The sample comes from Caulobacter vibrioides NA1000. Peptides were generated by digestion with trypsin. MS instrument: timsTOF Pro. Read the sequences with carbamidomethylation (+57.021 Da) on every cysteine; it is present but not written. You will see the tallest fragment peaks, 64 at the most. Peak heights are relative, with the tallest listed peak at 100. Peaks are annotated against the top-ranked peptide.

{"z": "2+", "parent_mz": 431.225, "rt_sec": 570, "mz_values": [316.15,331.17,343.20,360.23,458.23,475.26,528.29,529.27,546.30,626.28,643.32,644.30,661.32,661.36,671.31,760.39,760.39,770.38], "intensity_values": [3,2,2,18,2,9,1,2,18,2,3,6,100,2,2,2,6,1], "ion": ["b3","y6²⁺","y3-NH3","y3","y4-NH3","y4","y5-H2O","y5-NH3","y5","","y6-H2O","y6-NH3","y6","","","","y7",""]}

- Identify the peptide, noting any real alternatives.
  TVDADGKR
Reliability: very strong, 99%

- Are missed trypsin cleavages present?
  Missed sites: 1, after K7.

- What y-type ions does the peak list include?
  y3, y4, y5, y6 and y7.

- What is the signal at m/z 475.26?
  Identity of m/z 475.26: y4 - the last 4 residues (DGKR), charge 1+.